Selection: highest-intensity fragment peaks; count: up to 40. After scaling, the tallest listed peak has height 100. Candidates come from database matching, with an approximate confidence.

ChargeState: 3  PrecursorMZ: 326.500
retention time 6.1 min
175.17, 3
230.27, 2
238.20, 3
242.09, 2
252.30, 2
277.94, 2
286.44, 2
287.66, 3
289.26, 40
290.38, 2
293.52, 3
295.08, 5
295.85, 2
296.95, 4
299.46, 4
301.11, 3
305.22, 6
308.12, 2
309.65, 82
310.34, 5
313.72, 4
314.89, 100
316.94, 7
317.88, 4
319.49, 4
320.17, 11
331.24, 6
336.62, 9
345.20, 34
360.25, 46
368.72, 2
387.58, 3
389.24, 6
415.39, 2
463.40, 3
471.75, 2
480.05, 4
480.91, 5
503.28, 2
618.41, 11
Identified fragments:
y1 175.17
y2 289.26
y3 360.25
y4^2+ 238.20
y6^2+ 368.72
b3 389.24
b4 503.28
b5 618.41
b5^2+ 309.65
b6^2+ 345.20
b6-18^2+ or b6-17^2+ 336.62
Peptide: KLM(+15.99)NDANR (very strong)
Modified residues: oxidation on M3; Monoisotopic mass: 976.4760 Da; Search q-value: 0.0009; Observed mass: 976.478 Da; Order not fixed by the main ion series: K1-L2

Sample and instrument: Material from Magallana gigas was analysed. Conditions of this sample: material: gill mitochondria. Enzyme used for proteolysis: trypsin. Peptide fragmentation: CID. Low-resolution MS/MS; allow 0.5 m/z on fragment masses.